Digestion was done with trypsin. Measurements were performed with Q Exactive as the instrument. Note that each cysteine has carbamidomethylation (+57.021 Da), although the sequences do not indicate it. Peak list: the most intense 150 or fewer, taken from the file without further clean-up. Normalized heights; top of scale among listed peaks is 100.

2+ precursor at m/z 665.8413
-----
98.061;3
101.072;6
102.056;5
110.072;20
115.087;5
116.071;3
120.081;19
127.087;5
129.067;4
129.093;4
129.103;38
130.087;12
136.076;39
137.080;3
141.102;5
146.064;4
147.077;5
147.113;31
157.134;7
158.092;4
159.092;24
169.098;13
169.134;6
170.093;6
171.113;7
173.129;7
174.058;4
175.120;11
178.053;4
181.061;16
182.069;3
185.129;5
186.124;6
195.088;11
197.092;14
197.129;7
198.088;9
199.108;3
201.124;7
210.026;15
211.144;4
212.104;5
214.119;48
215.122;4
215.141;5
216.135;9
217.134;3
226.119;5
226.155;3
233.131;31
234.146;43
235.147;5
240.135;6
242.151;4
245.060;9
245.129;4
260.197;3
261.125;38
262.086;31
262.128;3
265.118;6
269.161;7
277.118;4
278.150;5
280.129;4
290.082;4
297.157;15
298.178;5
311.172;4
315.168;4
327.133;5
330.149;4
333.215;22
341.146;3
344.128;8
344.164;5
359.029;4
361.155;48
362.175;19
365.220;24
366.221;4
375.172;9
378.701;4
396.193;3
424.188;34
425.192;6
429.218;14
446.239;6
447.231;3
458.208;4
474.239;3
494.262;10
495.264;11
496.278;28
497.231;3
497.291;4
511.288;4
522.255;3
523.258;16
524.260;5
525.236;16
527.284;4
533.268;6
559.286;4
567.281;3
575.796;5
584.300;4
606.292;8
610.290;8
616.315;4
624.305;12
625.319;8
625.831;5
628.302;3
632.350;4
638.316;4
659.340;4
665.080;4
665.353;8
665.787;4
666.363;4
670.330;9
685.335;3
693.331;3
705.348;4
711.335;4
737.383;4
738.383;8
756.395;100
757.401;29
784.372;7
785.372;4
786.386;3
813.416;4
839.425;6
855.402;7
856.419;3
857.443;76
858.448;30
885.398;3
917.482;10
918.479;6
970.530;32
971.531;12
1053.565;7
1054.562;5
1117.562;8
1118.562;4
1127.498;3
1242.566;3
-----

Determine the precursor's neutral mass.
1329.668 Da; that is (m/z − 1.00728) times 2.

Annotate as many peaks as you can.
147.113: y1 | 234.146: y2 | 333.215: y3 | 496.278: y4 | 659.340: y5 | 756.395: y6 | 378.701: y6^2 | 857.443: y7 | 970.530: y8 | 1117.562: y9 | 559.286: y9^2 | 214.119: b2 | 361.155: b3 | 474.239: b4 | 129.103: y1-H2O | 130.087: y1-NH3 | 216.135: y2-H2O | 738.383: y6-H2O | 839.425: y7-H2O | 1053.565: y9-CH4SO | 527.284: y9-CH4SO^2 | 197.092: b2-NH3 | 297.157: b3-CH4SO | 344.128: b3-NH3 | 511.288: b5-CH4SO | 186.124: a2 | 171.113: int(TP-CO) | 197.129: int(IT-H2O) | 199.108: int(TP) | 215.141: int(IT) | 233.131: int(M[+15.9949]I-CO) | 261.125: int(M[+15.9949]I) | 262.086: int(NM[+15.9949]) | 327.133: int(YY) | 344.164: int(M[+15.9949]IT-H2O) | 362.175: int(M[+15.9949]IT) | 375.172: int(NM[+15.9949]I) | 424.188: int(PYY) | 523.258: int(PYYV) | 525.236: int(TPYY) | 610.290: int(PYYVS) | 136.076: imm Y | 137.080: imm Y+i | 215.122: b2+i | 235.147: y2+i | 262.128: int(M[+15.9949]I)+i | 425.192: int(PYY)+i | 524.260: int(PYYV)+i | 757.401: y6+i | 858.448: y7+i | 971.531: y8+i | 1054.562: y9-CH4SO+i | 1118.562: y9+i

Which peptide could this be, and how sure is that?
VNM[+15.9949]ITPYYVSK, almost certain, 99%